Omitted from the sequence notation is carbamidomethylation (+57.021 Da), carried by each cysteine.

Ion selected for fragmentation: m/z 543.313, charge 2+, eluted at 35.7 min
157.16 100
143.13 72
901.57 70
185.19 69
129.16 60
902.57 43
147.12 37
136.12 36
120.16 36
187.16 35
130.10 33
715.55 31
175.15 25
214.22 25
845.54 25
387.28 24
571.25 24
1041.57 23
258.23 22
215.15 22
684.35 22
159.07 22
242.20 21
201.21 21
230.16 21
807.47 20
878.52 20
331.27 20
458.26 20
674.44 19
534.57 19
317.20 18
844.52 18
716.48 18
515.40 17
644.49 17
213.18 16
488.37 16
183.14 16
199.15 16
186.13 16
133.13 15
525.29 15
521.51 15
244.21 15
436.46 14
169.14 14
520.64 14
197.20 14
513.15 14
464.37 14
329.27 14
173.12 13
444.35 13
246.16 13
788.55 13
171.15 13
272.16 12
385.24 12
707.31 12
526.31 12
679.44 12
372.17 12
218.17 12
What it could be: {"ALGEAEAIIAK": "99%"}
Elemental formula: C48H84N12O16
Calculated mass: 1084.6128 Da
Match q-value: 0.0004
Taxon: Exaiptasia diaphana
Neutral mass: 1084.611 Da
Annotated peaks:
129.16: y1-H2O
147.12: y1
157.16: a2
185.19: b2
201.21: y2-NH3
214.22: a3
218.17: y2
242.20: b3
258.23: y5²⁺
331.27: y3
444.35: y4
515.40: y5
534.57: parent-H2O²⁺
571.25: b6
644.49: y6
715.55: y7
716.48: y7 M+1
844.52: y8
901.57: y9
902.57: y9 M+1

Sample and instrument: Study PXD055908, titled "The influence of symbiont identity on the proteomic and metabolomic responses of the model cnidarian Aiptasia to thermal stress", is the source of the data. Organism(s): Exaiptasia diaphana. Sample details: material: host tissue fraction (symbionts removed). For digestion, trypsin was used. Mass spectrometer: Orbitrap Fusion Lumos. Fragmentation method: HCD. Fragment masses are of low resolution, good to about 0.5 m/z.